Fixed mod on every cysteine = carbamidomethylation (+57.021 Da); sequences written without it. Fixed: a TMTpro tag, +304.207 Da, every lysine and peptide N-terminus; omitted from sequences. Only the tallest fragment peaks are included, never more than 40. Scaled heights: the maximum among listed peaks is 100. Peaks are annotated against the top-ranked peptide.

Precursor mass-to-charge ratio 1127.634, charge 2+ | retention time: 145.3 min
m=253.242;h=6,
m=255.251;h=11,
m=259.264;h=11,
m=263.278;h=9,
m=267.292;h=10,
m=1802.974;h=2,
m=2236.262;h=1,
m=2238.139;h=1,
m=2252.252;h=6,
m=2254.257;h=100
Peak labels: precursor 2254.257, y15 1802.974
First choice: FGPDGTGPNILTDITK (60%)
Precursor neutral mass: 2253.253 Da

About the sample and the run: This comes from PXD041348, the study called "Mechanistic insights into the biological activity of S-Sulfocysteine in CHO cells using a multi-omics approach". The sample originates from Cricetulus griseus. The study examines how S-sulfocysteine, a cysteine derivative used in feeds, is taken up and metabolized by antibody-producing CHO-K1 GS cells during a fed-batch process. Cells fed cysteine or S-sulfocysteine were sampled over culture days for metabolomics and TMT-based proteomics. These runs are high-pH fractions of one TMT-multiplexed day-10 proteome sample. Experimental condition: run type: fraction series; strain: CHO-K1 GS; material: cells; extract: tryptic peptides, high pH reversed-phase fraction; fraction: fraction 3. The protease here was trypsin. Instrument: timsTOF Pro.